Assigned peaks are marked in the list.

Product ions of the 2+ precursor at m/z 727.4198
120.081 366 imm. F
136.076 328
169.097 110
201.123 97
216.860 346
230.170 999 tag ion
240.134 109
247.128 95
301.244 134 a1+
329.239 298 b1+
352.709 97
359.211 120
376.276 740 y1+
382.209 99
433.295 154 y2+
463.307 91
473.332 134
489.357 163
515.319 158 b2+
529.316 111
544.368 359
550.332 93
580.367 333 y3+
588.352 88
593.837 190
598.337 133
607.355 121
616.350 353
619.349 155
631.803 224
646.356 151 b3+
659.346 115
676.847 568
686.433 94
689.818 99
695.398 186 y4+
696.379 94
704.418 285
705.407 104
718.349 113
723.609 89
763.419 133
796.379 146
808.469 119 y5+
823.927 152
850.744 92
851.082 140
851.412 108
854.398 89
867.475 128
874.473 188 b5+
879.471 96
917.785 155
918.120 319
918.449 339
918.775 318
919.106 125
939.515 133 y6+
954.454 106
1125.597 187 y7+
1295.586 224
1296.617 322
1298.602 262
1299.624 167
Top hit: [TMT6plex]-VWMIDFGK[TMT6plex] (near certain)
Monoisotopic mass: 1452.8205 Da
Backbone bonds with an ion: 7 of 7
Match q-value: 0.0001
Precursor neutral mass: 1452.825 Da
Stretches of unproven order: none

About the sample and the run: Derived from Rattus norvegicus. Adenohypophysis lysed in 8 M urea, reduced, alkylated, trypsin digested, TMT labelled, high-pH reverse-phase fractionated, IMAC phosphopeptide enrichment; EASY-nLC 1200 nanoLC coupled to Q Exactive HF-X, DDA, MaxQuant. Conditions of this sample: material: adenohypophysis; multiplexed conditions: negative control and GnRH (gonadorelin) treated. Protease for the digest: trypsin. Method used for fragmentation: HCD.